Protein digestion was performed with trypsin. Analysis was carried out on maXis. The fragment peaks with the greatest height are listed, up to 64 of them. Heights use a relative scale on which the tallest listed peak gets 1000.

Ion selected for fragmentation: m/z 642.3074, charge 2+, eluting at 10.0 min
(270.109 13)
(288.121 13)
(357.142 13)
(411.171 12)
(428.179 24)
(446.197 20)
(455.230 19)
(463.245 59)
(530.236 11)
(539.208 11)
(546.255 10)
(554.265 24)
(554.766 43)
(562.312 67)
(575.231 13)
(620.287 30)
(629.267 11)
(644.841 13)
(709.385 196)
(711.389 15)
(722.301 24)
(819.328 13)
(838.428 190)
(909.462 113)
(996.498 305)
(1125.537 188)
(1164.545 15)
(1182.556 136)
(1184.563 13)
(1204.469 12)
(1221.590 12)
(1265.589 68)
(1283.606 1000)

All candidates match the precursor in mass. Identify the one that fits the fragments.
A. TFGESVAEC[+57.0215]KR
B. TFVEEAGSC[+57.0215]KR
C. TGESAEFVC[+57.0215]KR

TGESAEFVC[+57.0215]KR, choice C.

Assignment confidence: 99%
Explained peaks:
y3 +C[+57.0215]KR	463.245
y4 +V	562.312
y5 +F	709.385
y6 +E	838.428
y7 +A	909.462
y7++	455.230
y8 +S	996.498
y9 +E	1125.537
y10 +G	1182.556
b3 +TGE	288.121
b5 +SA	446.197
b6 +E	575.231
b7 +F	722.301
y9-H2O++	554.265
y9-NH3++	554.766
y10-H2O	1164.545
b3-H2O	270.109
b4-H2O	357.142
b5-H2O	428.179
b10-H2O++	546.255
parent	1283.606